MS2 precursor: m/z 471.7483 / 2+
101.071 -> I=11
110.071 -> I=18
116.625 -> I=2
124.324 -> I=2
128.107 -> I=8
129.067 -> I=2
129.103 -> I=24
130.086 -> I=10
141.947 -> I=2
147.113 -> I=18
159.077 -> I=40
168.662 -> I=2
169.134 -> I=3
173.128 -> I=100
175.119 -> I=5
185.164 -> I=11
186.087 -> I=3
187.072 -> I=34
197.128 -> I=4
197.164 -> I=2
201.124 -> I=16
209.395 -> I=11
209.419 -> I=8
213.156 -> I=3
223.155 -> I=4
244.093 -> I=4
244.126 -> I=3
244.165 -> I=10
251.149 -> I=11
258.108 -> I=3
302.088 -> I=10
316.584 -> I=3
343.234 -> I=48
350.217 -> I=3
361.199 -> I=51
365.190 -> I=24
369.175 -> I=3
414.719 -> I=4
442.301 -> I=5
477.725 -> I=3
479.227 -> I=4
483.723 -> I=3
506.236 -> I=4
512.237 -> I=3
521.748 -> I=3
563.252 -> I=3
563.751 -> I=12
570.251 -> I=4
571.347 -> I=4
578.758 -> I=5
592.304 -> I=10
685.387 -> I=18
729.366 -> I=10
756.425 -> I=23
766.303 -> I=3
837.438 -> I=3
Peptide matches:
1) DAANEVPVK (0.99)
Calculated monoisotopic mass: 941.4818 Da; Mass error: +0.3 ppm; Intensity explained: 36%; Bond coverage: 6 of 8; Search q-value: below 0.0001; Neutral mass: 941.482 Da; Order not fixed by the main ion series: D1-A2, P7-V8
Annotation:
101.071 -> I=11 none
110.071 -> I=18 none
116.625 -> I=2 none
124.324 -> I=2 none
128.107 -> I=8 none
129.067 -> I=2 none
129.103 -> I=24 y1-H2O
130.086 -> I=10 y1-NH3
141.947 -> I=2 none
147.113 -> I=18 y1
159.077 -> I=40 a2
168.662 -> I=2 none
169.134 -> I=3 none
173.128 -> I=100 none
175.119 -> I=5 none
185.164 -> I=11 none
186.087 -> I=3 none
187.072 -> I=34 b2
197.128 -> I=4 none
197.164 -> I=2 none
201.124 -> I=16 none
209.395 -> I=11 none
209.419 -> I=8 none
213.156 -> I=3 none
223.155 -> I=4 none
244.093 -> I=4 none
244.126 -> I=3 none
244.165 -> I=10 none
251.149 -> I=11 none
258.108 -> I=3 b3
302.088 -> I=10 none
316.584 -> I=3 none
343.234 -> I=48 y3
350.217 -> I=3 none
361.199 -> I=51 none
365.190 -> I=24 none
369.175 -> I=3 none
414.719 -> I=4 none
442.301 -> I=5 y4
477.725 -> I=3 none
479.227 -> I=4 none
483.723 -> I=3 none
506.236 -> I=4 none
512.237 -> I=3 none
521.748 -> I=3 none
563.252 -> I=3 none
563.751 -> I=12 none
570.251 -> I=4 none
571.347 -> I=4 y5
578.758 -> I=5 none
592.304 -> I=10 none
685.387 -> I=18 y6
729.366 -> I=10 none
756.425 -> I=23 y7
766.303 -> I=3 none
837.438 -> I=3 none

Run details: Experimental condition: organism: Liquorilactobacillus hordei; strain: TMW 1.1822; material: whole culture cells; treatment: none (single culture); time: 10 hour; medium: water kefir medium. Protease: trypsin. Instrument and fragmentation method: Q Exactive HF, HCD.